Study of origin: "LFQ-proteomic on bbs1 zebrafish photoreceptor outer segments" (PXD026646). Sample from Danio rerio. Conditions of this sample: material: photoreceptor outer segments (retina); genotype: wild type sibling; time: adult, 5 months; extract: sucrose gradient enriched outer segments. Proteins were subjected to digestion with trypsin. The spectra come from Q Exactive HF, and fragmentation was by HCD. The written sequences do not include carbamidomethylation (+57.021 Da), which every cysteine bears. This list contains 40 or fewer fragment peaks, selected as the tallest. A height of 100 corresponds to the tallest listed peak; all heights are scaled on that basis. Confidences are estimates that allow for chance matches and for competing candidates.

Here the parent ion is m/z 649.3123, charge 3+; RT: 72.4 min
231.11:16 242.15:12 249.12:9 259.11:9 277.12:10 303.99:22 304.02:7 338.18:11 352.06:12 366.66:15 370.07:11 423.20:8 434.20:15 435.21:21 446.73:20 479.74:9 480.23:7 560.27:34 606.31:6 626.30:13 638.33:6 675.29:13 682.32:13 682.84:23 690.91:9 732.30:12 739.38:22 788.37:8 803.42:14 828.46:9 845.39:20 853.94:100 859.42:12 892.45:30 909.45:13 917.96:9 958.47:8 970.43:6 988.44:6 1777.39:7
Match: HHNEVDLLEAIDPNDSK, probability 90%
Mods: none
Molecular formula: C82H128N24O31
Bonds covered: 7 of 16
Protein match: Prostaglandin E synthase 3 (ptges3a, Q7SZQ8)
Position in protein: 49-65
Species: Danio rerio
Residues the ladder does not order: H1-D6, P13-K17
Peak labels:
366.66: b6^2
423.20: b7^2
479.74: b8^2
560.27: y5
675.29: y6
732.30: b6
788.37: y7
845.39: b7
859.42: y8
958.47: b8
970.43: y9-H2O
988.44: y9